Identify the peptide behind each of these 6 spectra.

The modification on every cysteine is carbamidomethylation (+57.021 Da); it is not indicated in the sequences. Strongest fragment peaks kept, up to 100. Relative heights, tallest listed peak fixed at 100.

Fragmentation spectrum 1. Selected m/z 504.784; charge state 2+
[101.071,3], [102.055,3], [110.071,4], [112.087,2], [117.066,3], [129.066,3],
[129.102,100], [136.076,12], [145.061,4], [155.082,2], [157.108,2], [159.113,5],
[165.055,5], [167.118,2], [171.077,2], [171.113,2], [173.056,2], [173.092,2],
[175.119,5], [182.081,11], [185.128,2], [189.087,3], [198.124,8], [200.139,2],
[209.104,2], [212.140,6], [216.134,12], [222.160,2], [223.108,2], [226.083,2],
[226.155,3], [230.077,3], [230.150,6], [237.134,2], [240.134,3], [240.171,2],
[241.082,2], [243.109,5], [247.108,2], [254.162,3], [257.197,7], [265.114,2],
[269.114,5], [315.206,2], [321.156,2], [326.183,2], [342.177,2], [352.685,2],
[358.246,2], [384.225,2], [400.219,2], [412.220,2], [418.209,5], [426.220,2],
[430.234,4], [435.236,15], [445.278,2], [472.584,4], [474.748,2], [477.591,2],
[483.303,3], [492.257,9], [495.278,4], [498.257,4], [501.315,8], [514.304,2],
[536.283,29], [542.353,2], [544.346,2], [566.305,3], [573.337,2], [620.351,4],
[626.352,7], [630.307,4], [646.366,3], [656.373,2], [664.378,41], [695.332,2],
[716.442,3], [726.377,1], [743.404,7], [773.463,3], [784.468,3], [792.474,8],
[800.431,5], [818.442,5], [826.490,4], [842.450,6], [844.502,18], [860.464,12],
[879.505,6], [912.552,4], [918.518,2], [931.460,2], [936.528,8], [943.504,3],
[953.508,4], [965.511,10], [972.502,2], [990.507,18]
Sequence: AGSKKTPRY selected as M+1 (probable, 90%)
PTMs: none | Formula: C44H74N14O13 | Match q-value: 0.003 | Protein: Small ribosomal subunit protein uS17 (rps-11, Q20206) | Protein positions: 25-33 | Measured neutral mass: 1007.553 Da (M+1 peak)
Peak labels: 101.071 a(2), 112.087 Imm-R-NH3, 129.066 b(2), 136.076 Imm-Y, 182.081 y(1), 321.156 y(2)-NH3, 326.183 b(4)-H2O, 358.246 int. KKT, 418.209 y(3)-NH3, 435.236 y(3), 445.278 int. SKKT, 483.303 int. KTPR, 495.278 prec-H2O²⁺, 536.283 y(4), 573.337 b(6), 646.366 y(5)-H2O, 664.378 y(5), 792.474 y(6), 826.490 b(8), 879.505 y(7), 918.518 y(8)-H2O, 936.528 y(8)

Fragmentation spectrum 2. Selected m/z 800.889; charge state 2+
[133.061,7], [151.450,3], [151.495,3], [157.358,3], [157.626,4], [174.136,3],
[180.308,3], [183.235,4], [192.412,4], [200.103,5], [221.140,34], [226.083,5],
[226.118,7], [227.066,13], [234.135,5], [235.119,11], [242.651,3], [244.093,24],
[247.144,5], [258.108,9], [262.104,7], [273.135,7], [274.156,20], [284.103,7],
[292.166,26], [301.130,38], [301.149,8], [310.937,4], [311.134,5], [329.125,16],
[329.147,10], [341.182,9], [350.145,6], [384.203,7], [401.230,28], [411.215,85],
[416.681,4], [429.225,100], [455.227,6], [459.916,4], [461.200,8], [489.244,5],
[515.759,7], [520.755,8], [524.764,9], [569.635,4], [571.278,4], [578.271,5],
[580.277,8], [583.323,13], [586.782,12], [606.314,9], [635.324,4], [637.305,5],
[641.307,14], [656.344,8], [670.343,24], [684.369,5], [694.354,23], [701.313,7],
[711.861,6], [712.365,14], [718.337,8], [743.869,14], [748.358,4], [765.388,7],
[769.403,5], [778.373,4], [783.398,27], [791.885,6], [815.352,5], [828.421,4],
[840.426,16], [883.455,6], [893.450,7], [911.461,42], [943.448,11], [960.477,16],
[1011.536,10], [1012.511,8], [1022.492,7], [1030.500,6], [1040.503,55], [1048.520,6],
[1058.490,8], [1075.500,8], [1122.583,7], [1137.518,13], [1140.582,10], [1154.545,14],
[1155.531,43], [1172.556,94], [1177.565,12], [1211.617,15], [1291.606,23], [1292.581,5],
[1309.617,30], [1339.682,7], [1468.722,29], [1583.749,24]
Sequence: KYHPDKNKEAGAEN (confident, 98%)
PTMs: none | Formula: C68H105N21O24 | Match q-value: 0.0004 | Protein: DnaJ homolog subfamily B member 13 (dnj-13, Q20774) | Protein positions: 30-43 | Measured neutral mass: 1599.763 Da
Peak labels: 133.061 y(1), 200.103 int. AGA, 235.119 int. HP, 244.093 y(2)-H2O, 258.108 int. EAG, 262.104 y(2), 273.135 int. YH-CO, 274.156 b(2)-H2O, 292.166 b(2), 301.130 int. YH, 329.147 int. EAGA, 341.182 int. PDK, 350.145 int. HPD, 401.230 a(3), 411.215 b(3)-H2O, 429.225 b(3), 455.227 int. PDKN, 461.200 y(5), 578.271 y(11)-NH3²⁺, 583.323 int. PDKNK, 586.782 y(11)²⁺, 606.314 b(10)²⁺, 641.307 b(5), 670.343 b(12)²⁺, 701.313 y(7)-NH3, 712.365 int. PDKNKE, 718.337 y(7), 769.403 b(6), 791.885 prec-H2O²⁺, 815.352 y(8)-NH3, 943.448 y(9)-NH3, 960.477 y(9), 1011.536 b(8), 1075.500 y(10), 1140.582 b(9), 1154.545 y(11)-H2O, 1155.531 y(11)-NH3, 1172.556 y(11), 1211.617 b(10), 1291.606 y(12)-H2O, 1292.581 y(12)-NH3, 1309.617 y(12), 1339.682 b(12), 1468.722 b(13)

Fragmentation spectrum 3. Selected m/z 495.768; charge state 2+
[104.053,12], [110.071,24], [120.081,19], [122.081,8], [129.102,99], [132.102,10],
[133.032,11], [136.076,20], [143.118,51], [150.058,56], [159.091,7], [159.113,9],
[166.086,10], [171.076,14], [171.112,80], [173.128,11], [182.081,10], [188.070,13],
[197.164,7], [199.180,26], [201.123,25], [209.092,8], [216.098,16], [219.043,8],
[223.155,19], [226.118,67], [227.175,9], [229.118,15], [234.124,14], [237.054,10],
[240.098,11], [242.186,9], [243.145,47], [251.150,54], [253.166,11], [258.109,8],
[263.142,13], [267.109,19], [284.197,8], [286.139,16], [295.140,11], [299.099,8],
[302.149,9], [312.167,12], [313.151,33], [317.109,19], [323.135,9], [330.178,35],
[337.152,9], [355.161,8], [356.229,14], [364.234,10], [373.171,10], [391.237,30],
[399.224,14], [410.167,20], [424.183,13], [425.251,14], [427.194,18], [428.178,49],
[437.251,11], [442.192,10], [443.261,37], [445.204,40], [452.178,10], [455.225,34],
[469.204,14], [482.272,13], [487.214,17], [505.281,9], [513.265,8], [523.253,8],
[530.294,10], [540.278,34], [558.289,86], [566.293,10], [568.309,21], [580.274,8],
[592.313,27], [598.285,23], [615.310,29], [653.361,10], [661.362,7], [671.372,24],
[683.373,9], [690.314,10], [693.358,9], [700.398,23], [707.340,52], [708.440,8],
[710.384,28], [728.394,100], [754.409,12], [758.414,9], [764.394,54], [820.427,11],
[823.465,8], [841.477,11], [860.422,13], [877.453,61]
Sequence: IGIDSNKIM (confident, 99%)
PTMs: none | Formula: C42H75N11O14S | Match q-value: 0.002 | Protein: WD_REPEATS_REGION domain-containing protein (CELE_K05C4.5, Q9XUU8) | Protein positions: 571-579 | Measured neutral mass: 989.521 Da
Peak labels: 104.053 Imm-M, 143.118 a(2), 150.058 y(1), 171.112 b(2), 263.142 y(2), 284.197 b(3), 286.139 int. GID, 299.099 int. DSN-H2O, 312.167 int. SNK-H2O, 317.109 int. DSN, 330.178 int. SNK, 356.229 int. NKI, 373.171 int. GIDS, 391.237 y(3), 399.224 b(4), 443.261 int. SNKI, 445.204 int. DSNK, 505.281 y(4), 592.313 y(5), 690.314 y(6)-NH3, 700.398 a(7), 707.340 y(6), 710.384 b(7)-H2O, 728.394 b(7), 820.427 y(7), 823.465 b(8)-H2O, 841.477 b(8), 860.422 y(8)-NH3, 877.453 y(8)

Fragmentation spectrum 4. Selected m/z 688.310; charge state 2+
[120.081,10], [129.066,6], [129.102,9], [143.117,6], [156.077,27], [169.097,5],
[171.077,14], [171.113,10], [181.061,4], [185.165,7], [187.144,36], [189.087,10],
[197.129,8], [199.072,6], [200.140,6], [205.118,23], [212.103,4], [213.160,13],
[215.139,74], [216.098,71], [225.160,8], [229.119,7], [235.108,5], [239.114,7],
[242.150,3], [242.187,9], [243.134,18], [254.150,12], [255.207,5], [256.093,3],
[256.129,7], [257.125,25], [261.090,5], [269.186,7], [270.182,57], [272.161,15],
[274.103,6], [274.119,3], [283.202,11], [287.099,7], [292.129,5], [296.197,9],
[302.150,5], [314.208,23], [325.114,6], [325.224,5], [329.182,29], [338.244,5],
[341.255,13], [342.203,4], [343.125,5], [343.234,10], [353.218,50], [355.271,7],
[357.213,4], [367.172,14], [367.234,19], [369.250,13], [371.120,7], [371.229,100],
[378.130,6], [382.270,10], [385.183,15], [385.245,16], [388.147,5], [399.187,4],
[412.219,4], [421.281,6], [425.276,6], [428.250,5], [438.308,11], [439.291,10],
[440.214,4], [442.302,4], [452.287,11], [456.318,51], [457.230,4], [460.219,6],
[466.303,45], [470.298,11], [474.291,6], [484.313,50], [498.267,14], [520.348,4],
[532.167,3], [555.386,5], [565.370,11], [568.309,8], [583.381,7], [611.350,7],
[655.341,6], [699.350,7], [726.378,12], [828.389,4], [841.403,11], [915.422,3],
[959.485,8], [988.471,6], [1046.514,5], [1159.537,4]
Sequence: TDGNFDDLIQTH (probable, 90%)
PTMs: none | Formula: C58H86N16O23 | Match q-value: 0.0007 | Protein: Protein disulfide-isomerase (pdi-3, G5ED07) | Protein positions: 26-37 | Measured neutral mass: 1374.605 Da
Peak labels: 120.081 Imm-F, 156.077 y(1), 189.087 a(2), 199.072 b(2)-H2O, 239.114 y(2)-H2O, 256.093 b(3)-H2O, 257.125 y(2), 274.103 b(3), 367.172 y(3)-H2O, 371.120 b(4)-NH3, 385.183 y(3), 388.147 b(4), 498.267 y(4), 611.350 y(5), 726.378 y(6), 841.403 y(7), 988.471 y(8), 1159.537 y(10)

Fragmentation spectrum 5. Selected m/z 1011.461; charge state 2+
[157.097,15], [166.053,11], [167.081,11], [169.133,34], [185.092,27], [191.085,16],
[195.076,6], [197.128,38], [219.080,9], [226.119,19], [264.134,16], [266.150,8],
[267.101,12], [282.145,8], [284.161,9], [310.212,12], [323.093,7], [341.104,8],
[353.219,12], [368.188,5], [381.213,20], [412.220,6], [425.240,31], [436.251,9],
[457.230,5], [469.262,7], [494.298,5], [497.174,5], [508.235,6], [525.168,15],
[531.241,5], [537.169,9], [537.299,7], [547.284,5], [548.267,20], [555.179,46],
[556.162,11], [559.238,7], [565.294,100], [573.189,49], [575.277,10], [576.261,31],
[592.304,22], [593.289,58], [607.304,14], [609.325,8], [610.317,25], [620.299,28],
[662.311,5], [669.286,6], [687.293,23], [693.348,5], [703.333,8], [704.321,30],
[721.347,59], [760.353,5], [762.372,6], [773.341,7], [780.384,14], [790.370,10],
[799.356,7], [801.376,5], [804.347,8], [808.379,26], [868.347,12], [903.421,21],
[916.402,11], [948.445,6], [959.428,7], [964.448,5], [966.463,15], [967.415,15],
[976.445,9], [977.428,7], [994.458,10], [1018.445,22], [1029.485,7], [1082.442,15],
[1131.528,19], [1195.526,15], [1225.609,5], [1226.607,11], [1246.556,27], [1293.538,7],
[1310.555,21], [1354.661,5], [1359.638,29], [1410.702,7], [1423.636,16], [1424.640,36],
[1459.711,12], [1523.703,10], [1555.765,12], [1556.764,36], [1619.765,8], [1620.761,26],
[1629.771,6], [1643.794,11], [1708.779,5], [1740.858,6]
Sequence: SMPSPVLDIDVSRDDQTM[+15.9949] (probable, 90%)
PTMs: oxidation on M18 | Formula: C82H136N22O33S2 | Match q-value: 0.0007 | Protein: U3 small nucleolar RNA-associated protein 15 homolog (CELE_Y23H5B.5, Q9N477) | Protein positions: 299-316 | Measured neutral mass: 2020.907 Da
Peak labels: 166.053 y(1), 191.085 a(2), 219.080 b(2), 267.101 y(2), 801.376 y(14)-H2O²⁺, 804.347 y(7)-CH4SO, 868.347 y(7), 903.421 y(8)-CH4SO, 959.428 y(17)-NH3²⁺, 967.415 y(8), 1018.445 y(9)-CH4SO, 1082.442 y(9), 1131.528 y(10)-CH4SO, 1195.526 y(10), 1246.556 y(11)-CH4SO, 1293.538 y(11)-NH3, 1310.555 y(11), 1359.638 y(12)-CH4SO, 1423.636 y(12), 1555.765 y(14)-CH4SO, 1619.765 y(14)

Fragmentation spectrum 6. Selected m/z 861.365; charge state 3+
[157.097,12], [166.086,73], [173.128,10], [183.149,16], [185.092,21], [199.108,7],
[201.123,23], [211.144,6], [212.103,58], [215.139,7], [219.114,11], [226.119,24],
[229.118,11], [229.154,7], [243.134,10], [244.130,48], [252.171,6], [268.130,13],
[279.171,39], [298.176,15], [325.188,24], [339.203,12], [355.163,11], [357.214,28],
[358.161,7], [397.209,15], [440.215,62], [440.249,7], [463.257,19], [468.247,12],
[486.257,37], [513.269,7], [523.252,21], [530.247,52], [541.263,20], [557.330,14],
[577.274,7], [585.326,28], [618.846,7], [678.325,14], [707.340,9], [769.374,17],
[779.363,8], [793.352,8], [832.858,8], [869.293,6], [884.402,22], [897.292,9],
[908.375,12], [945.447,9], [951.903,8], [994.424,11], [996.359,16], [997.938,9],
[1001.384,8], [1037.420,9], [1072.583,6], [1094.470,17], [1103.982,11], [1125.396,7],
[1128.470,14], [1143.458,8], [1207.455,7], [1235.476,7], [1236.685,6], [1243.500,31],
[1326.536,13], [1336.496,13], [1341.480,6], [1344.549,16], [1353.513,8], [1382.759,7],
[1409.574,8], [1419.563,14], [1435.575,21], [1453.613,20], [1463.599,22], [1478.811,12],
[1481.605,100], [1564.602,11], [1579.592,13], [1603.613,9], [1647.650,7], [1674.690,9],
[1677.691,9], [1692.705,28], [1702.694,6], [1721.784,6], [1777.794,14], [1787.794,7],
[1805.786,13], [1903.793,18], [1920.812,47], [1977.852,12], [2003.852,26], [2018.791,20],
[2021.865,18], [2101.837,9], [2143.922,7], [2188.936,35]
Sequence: KDIEVS[+79.9663]DDEDDTHPNIDTPSLF (confident, 98%)
PTMs: phosphorylation on S6 | Formula: C106H161N26O47P | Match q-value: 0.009 | Protein: Probable Hsp90 co-chaperone cdc37 (cdc-37, O02108) | Protein positions: 9-30 | Measured neutral mass: 2581.073 Da
Peak labels: 157.097 int. PS-CO, 166.086 y(1), 173.128 int. SL-CO, 185.092 int. PS, 199.108 int. TP, 201.123 int. SL, 212.103 int. PN, 215.139 int. IE-CO, 226.119 b(2)-H2O, 229.118 int. DI, 243.134 int. IE, 244.130 b(2), 279.171 y(2), 298.176 int. PSL, 325.188 int. PNI, 339.203 b(3)-H2O, 357.214 b(3), 358.161 int. DIE, 440.215 int. PNID, 463.257 y(4), 468.247 b(4)-H2O, 486.257 b(4), 541.263 int. PNIDT, 557.330 a(5), 585.326 b(5), 769.374 b(7)-H3PO4, 884.402 b(8)-H3PO4, 1001.384 b(17)-NH3²⁺, 1128.470 b(10)-H3PO4, 1143.458 b(20)-H2O²⁺, 1243.500 b(11)-H3PO4, 1341.480 b(11), 1344.549 b(12)-H3PO4, 1481.605 b(13)-H3PO4, 1579.592 b(13), 1692.705 b(15)-H3PO4, 1805.786 b(16)-H3PO4, 1920.812 b(17)-H3PO4, 2018.791 b(17), 2021.865 b(18)-H3PO4, 2101.837 b(18)-H2O

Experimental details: Sampled organism(s): Caenorhabditis elegans. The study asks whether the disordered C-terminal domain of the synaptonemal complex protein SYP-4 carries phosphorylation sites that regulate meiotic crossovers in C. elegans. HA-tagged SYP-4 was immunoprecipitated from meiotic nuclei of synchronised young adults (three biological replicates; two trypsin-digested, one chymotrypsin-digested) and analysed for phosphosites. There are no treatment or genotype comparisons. Protein digestion was performed with chymotrypsin.